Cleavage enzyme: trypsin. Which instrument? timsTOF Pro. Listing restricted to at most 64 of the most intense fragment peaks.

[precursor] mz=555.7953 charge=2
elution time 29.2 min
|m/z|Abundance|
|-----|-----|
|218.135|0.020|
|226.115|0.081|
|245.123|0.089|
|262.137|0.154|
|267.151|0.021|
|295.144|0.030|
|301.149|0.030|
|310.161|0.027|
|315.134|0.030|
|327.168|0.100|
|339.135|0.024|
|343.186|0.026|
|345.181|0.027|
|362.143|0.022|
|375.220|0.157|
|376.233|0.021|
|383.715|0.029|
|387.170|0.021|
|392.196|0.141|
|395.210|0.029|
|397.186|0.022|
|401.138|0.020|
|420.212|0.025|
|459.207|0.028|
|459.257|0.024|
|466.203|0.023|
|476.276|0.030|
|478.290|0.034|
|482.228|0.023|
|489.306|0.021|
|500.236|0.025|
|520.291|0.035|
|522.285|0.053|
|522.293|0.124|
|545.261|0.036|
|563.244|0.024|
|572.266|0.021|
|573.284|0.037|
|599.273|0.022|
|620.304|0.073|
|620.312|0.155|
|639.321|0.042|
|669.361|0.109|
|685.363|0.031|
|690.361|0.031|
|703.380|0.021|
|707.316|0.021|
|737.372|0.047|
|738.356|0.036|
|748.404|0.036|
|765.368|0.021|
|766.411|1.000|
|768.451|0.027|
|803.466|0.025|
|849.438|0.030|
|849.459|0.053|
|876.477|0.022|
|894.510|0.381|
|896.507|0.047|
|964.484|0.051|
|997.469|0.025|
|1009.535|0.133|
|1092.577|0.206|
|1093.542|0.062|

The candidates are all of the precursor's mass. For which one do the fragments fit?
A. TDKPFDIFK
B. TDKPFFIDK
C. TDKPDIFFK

TDKPFFIDK, candidate B.

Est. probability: 0.99
Annotation:
  262.137 y2
  267.151 internal-FF-CO
  295.144 internal-FF
  327.168 b3-H2O
  345.181 b3
  375.220 y3
  383.715 y6++
  392.196 internal-PFF
  520.291 internal-KPFF
  522.293 y4
  572.266 b5-NH3
  620.312 internal-PFFID
  669.361 y5
  748.404 y6-H2O
  766.411 y6
  849.459 b7
  894.510 y7
  964.484 b8
  1009.535 y8